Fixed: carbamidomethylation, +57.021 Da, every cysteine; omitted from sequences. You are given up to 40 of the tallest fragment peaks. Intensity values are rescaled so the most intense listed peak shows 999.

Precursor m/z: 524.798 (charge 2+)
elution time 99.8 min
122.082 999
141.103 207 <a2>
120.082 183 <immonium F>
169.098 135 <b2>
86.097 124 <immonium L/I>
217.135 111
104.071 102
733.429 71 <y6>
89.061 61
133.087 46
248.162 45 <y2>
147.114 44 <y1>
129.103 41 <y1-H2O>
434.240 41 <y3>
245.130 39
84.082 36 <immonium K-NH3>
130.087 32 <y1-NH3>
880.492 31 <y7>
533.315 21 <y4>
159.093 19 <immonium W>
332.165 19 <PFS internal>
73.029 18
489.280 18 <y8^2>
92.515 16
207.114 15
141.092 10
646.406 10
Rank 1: APFSLVWTK
Confidence: 0.99
PTMs: none; Calculated monoisotopic mass: 1047.5753 Da; Backbone bonds with an ion: 7 of 8; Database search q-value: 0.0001; Protein: Putative basement membrane-specific heparan sulfate proteoglycan core protein-like isoform x6 (A0A4D5S4Z5); Position in protein: 1460-1468; Observed mass: 1047.581 Da

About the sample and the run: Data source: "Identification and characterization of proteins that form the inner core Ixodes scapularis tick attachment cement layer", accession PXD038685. Species listed for the study: Ixodes scapularis and Oryctolagus cuniculus. The study identifies proteins forming the inner core layer of Ixodes scapularis attachment cement, aiming to find targets whose disruption would prevent tick feeding. Cement was isolated by laser-capture microdissection from cryosections of rabbit skin biopsies at sites where adult female ticks had been attached for 6 h or 24 h, and proteins were identified by LC-MS/MS, with unfed tick mouthparts used for comparison. Sample conditions: extract: urea protein extract, trypsin digest. Cleavage enzyme: trypsin. Mass spectrometer used: Q Exactive HF.